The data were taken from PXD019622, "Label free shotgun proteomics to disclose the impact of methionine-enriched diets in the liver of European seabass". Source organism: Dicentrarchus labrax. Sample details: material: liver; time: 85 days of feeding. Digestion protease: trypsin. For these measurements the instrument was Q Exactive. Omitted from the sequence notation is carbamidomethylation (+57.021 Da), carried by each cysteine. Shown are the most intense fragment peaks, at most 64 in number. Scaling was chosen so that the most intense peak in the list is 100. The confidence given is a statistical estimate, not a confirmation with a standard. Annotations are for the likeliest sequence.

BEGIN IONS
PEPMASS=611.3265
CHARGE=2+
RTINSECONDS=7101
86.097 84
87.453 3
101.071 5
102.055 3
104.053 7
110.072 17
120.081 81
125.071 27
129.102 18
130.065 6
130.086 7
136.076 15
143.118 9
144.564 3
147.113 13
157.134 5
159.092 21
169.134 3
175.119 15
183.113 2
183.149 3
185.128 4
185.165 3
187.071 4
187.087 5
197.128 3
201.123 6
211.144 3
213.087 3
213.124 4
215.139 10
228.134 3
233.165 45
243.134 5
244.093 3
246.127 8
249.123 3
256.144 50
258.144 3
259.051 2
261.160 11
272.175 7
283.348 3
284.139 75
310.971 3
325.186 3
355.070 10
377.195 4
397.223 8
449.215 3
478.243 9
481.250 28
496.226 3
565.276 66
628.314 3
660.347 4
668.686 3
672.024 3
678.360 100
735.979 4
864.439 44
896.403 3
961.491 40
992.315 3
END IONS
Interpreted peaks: y1 +R = 175.12, y3 +AM = 377.20, y4 +T = 478.24, y5 +S = 565.28, y6 +I = 678.36, y7 +W = 864.44, y8 +P = 961.49, y8++ = 481.25, b2 +FL = 261.16, y6-H2O = 660.35, a2 = 233.17, internal IS-H2O = 183.11, internal LP-CO = 183.15, internal IS = 201.12, internal LP = 211.14, internal PW-CO = 256.14, internal PW = 284.14, internal LPW = 397.22, Imm-L/I = 86.10, Imm-M = 104.05, Imm-F = 120.08, Imm-W = 159.09
Assignment: FLPWISTAMR, firm
Elemental formula: C58H88N14O13S
Monoisotopic mass: 1220.6376 Da
Error: +0.7 ppm
Bond coverage: 7 of 9
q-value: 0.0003
Protein match: Serine protease hepsin (hpn, A0A8C4DD49)
Residues: 411-420
Organism: Dicentrarchus labrax
Residues whose order the peaks leave open: F1-L2, A8-M9